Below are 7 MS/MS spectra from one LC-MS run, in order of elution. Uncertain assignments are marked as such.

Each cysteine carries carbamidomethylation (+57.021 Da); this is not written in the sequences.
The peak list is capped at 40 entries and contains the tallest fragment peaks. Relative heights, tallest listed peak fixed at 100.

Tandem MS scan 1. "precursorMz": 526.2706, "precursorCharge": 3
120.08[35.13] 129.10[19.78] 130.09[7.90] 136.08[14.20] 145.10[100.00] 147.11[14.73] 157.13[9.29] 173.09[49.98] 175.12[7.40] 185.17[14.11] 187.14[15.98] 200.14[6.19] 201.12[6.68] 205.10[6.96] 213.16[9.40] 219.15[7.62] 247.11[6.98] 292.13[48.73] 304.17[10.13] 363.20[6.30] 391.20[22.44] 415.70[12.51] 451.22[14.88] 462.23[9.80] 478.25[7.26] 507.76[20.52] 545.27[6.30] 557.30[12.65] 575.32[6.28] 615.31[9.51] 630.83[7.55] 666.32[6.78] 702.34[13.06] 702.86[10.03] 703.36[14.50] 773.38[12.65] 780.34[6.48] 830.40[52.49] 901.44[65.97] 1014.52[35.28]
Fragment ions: 120.08 is immonium F; 129.10 is y1-H2O; 130.09 is y1-NH3; 145.10 is a2; 147.11 is y1; 173.09 is b2; 185.17 is internal-VL-CO; 205.10 is internal-GF; 213.16 is internal-VL; 292.13 is internal-SGF; 304.17 is internal-GFV; 391.20 is internal-SGFV; 415.70 is y8++; 451.22 is y9++; 478.25 is y4; 507.76 is y10++; 545.27 is b6-H2O; 557.30 is y11++; 615.31 is y5; 630.83 is y12++; 702.34 is y6; 702.86 is y14++; 703.36 is y14++ M+1; 773.38 is y7; 830.40 is y8; 901.44 is y9; 1014.52 is y10
ID: TASGFVLAGASHETTK
Confidence: almost certain, 99%

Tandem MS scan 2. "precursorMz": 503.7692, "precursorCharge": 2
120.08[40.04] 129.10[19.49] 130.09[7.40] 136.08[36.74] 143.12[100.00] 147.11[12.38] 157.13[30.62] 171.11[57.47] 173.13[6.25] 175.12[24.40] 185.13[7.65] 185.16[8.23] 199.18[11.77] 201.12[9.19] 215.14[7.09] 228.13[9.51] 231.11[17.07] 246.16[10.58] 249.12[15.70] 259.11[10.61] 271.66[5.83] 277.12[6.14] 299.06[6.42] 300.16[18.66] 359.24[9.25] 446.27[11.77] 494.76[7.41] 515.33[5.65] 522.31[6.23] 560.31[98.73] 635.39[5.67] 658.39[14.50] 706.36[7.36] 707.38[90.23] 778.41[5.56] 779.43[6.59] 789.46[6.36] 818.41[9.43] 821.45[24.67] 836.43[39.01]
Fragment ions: 120.08 is immonium F; 143.12 is a2; 157.13 is internal-LA-CO; 171.11 is b2; 173.13 is internal-SL-CO; 175.12 is y1; 185.13 is internal-LA; 201.12 is internal-SL; 246.16 is y2; 249.12 is internal-EF-CO; 259.11 is internal-EF-H2O; 271.66 is y6-H2O++; 277.12 is internal-EF; 300.16 is b3; 359.24 is y3; 446.27 is y4; 494.76 is prec-H2O++; 560.31 is y6; 707.38 is y7; 818.41 is y8-H2O; 836.43 is y8
ID: GLEFGGSLAR
Confidence: almost certain, 99%

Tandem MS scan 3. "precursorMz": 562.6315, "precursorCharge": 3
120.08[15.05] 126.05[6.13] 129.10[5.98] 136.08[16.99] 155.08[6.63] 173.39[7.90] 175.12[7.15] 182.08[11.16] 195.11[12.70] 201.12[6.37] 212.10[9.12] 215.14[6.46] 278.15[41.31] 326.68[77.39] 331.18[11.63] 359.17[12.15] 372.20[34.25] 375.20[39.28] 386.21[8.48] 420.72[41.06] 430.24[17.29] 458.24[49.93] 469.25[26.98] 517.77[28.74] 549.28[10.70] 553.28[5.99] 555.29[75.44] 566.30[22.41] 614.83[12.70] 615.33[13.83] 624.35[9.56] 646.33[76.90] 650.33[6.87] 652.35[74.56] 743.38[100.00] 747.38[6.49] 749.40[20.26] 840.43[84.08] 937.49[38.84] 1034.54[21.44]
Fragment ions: 120.08 is immonium F; 155.08 is b2-H2O; 175.12 is y1; 375.20 is y6++; 646.33 is b6; 743.38 is b7; 747.38 is b14-H2O++; 749.40 is y6; 840.43 is b8; 937.49 is b9
ID: ATCSLLPPPSFSPRR
Confidence: about even, 40%
Also possible: none of these [about even, 60%]

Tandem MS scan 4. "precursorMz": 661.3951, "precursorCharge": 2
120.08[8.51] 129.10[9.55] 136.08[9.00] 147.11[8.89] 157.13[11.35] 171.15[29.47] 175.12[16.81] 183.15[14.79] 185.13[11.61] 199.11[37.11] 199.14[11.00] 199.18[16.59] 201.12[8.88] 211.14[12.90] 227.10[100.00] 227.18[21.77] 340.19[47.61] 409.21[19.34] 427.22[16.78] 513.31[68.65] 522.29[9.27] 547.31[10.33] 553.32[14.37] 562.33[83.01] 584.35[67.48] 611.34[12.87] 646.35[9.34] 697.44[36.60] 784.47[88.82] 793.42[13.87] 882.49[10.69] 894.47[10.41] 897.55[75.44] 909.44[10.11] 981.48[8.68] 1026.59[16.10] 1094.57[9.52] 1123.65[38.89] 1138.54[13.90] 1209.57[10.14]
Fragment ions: 157.13 is internal-LA-CO; 171.15 is a2; 175.12 is y1; 185.13 is internal-LA; 199.11 is internal-PE-CO; 199.14 is b2; 201.12 is internal-LS; 227.10 is internal-PE; 340.19 is internal-PEL; 427.22 is internal-PELS; 513.31 is y5; 553.32 is y11-H2O++; 562.33 is y11++; 584.35 is y6; 611.34 is internal-PELSLA; 697.44 is y7; 784.47 is y8; 897.55 is y9; 1026.59 is y10; 1123.65 is y11
ID: VVPELSLAPVAAR
Confidence: almost certain, 99%

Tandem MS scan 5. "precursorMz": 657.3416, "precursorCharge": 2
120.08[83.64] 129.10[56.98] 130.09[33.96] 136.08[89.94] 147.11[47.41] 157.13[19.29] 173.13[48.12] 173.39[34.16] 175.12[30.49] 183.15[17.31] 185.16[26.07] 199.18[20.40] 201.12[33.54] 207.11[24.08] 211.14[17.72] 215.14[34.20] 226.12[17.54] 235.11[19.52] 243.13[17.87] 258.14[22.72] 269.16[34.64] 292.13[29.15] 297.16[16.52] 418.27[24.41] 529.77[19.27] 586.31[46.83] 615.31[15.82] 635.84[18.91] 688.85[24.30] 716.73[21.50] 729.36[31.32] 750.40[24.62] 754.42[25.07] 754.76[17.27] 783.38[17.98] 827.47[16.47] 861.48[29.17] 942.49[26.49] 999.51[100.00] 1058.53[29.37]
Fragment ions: nothing assigned
ID: unknown

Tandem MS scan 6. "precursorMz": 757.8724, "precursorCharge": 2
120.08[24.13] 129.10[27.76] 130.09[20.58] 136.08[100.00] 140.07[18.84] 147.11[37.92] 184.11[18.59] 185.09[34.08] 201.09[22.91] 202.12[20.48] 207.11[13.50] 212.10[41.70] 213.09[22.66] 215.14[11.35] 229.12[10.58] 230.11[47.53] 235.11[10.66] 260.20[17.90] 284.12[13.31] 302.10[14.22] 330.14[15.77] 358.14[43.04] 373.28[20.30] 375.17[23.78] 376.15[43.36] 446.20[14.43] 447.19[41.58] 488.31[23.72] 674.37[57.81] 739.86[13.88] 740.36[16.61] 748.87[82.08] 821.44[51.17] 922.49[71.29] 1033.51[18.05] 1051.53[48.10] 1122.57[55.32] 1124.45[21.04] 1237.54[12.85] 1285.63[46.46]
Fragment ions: 120.08 is immonium F; 129.10 is y1-H2O; 130.09 is y1-NH3; 136.08 is immonium Y; 147.11 is y1; 201.09 is internal-AE; 202.12 is a2; 207.11 is internal-YA-CO; 212.10 is b2-H2O; 213.09 is b2-NH3; 229.12 is internal-DL; 230.11 is b2; 235.11 is internal-YA; 260.20 is y2; 302.10 is internal-GED; 373.28 is y3; 375.17 is b3-H2O; 376.15 is b3-NH3; 446.20 is b4-H2O; 447.19 is b4-NH3; 488.31 is y4; 674.37 is y6; 748.87 is prec-H2O++; 821.44 is y7; 922.49 is y8; 1033.51 is y9-H2O; 1051.53 is y9; 1122.57 is y10; 1124.45 is b10-H2O; 1237.54 is b11-H2O; 1285.63 is y11
ID: QTYAETFGEDLLK
Confidence: almost certain, 99%

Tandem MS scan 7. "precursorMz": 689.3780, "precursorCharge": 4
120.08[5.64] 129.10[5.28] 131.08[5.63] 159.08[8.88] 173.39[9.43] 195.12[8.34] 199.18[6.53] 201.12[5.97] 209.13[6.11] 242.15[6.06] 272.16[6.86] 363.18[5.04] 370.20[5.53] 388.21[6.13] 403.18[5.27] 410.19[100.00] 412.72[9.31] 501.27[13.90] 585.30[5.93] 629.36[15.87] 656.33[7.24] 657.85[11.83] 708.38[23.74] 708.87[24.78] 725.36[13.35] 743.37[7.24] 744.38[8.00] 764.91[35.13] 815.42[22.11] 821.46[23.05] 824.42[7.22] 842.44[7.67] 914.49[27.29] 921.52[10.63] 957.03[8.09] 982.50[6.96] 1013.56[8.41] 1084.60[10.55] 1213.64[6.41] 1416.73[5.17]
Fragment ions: 129.10 is y1-H2O; 131.08 is a2; 159.08 is b2; 201.12 is internal-SL; 242.15 is internal-LQ; 272.16 is b3; 403.18 is internal-TTEA; 501.27 is y4; 585.30 is b6; 629.36 is y5; 656.33 is b7; 657.85 is y12++; 708.38 is y13++; 708.87 is y13++ M+1; 725.36 is b8-H2O; 743.37 is b8; 744.38 is y6; 764.91 is y14++; 815.42 is y7; 821.46 is y15++; 824.42 is b9-H2O; 842.44 is b9; 914.49 is y8; 921.52 is y17++; 957.03 is y18++; 982.50 is b11-H2O; 1013.56 is y9; 1084.60 is y10; 1213.64 is y11
ID: SALQNAASVASLILTTEAVVADKPEQK
Confidence: almost certain, 99%

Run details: Experimental condition: organism: human gut microbiota; material: fecal microbes (stool). enzyme=trypsin. Fragmentation by HCD; spectra measured on Orbitrap Fusion.